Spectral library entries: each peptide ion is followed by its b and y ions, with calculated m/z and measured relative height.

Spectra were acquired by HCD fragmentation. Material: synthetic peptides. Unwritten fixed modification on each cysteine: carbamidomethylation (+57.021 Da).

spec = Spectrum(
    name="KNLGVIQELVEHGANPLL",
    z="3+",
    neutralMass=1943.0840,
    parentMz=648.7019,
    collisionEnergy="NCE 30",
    mz_values=[132.102,245.186,342.239,377.235,441.756,498.298,512.319,625.403,680.883,709.394,744.912,753.462,801.934,850.442,882.504,907.002],
    intensity_values=[5.00,1.00,4.00,1.00,2.00,1.00,4.00,3.00,2.00,2.00,11.00,1.00,100.00,3.00,2.00,3.00],
    annotation=["y1","y2","y3","b7++","b8++","b9++","b5","b6","b12++","b13++","b14++","b7","b15++","y8","b8","b17++"]
)

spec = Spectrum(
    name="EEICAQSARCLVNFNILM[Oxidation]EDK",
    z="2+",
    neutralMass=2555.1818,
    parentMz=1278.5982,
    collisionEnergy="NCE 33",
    mz_values=[259.092,262.140,372.177,391.182,538.218,651.302,764.386,766.353,839.887,953.451,1045.473,1139.540,1149.556,1205.504,1238.609,1318.588,1417.656,1531.699,1678.768,1792.811,1905.895],
    intensity_values=[25.00,34.38,15.62,28.12,59.38,56.25,15.62,18.75,21.88,31.25,15.62,28.12,21.88,15.62,18.75,28.12,100.00,43.75,18.75,31.25,28.12],
    annotation=["b2","y2","b3","y3","y4","y5","y6","b13++","b14++","b16++","b9","y9","y19++","b10","y10","b11","b12","b13","b14","b15","b16"]
)

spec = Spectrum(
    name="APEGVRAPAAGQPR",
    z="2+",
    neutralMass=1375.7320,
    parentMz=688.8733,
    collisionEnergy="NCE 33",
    mz_values=[169.097,175.119,272.172,298.140,355.161,400.230,454.230,457.252,462.262,528.289,540.307,553.291,604.828,610.331,653.355,681.368,696.379,767.416,849.458,920.495,977.516,1105.575,1202.628],
    intensity_values=[9.28,10.31,14.43,5.15,8.25,2.06,3.09,3.09,3.09,2.06,100.00,3.09,9.28,17.53,9.28,11.34,39.18,30.93,6.19,8.25,16.49,46.39,2.06],
    annotation=["b2","y1","y2","b3","b4","y3","b5","y4","y9++","y5","y11++","b12++","y12++","b6","y13++","b7","y7","y8","b9","b10","b11","b12","b13"]
)

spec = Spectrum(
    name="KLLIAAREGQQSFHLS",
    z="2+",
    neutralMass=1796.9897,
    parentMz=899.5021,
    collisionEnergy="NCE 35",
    mz_values=[110.071,219.134,242.186,355.270,356.193,468.354,503.261,539.392,590.293,604.859,648.375,721.909,766.530,778.913,790.439,846.981,952.594,1032.474,1080.652,1208.711,1259.613,1295.743,1330.650,1442.811],
    intensity_values=[100.00,3.00,7.00,12.00,32.01,8.00,6.00,3.00,5.00,7.00,15.00,11.00,6.00,4.00,35.01,12.00,4.00,5.00,8.00,7.00,9.00,7.00,10.00,17.00],
    annotation=["H immonium","y2","b2","b3","y3","b4","y4","b5","y5","b11++","b12++","b13++","b7","y14++","b14++","b15++","b9","y9","b10","b11","y11","b12","y12","b13"]
)